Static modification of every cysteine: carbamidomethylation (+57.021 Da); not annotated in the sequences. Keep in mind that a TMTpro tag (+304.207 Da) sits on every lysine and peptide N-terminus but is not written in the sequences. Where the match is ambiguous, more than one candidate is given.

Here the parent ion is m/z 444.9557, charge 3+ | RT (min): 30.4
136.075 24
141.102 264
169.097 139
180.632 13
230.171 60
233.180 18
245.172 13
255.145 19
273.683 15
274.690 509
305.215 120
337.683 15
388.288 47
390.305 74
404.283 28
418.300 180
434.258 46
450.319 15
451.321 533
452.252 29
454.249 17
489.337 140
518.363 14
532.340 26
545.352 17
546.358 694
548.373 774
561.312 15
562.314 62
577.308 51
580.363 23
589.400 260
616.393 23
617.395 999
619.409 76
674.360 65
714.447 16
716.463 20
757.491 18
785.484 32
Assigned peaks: 141.102: internal AP-CO | 169.097: internal AP | 274.690: y2++ | 305.215: whole tag | 390.305: a1 | 418.300: b1 | 451.321: y1 | 489.337: b2 | 518.363: a3 | 546.358: b3 | 548.373: y2 | 589.400: a4 | 617.395: b4 | 619.409: y3 | 714.447: b5 | 716.463: y4 | 757.491: a6 | 785.484: b6
First choice: LAGAPAPK - high
Calculated mass: 1331.8422 Da | Mass error: +2.3 ppm | Intensity explained: 88% | Cleavages seen: 7 of 7 | Source protein: Glycerol-3-phosphate phosphatase (PGP, A6NDG6) | Position in protein: 113-120 | Measured neutral mass: 1331.845 Da | Order not shown by the fragments: none

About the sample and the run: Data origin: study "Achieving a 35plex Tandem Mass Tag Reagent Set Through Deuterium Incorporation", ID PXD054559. Organism: Homo sapiens. Sample conditions: material: cells. Cleavage enzyme: trypsin. Dissociation method: HCD.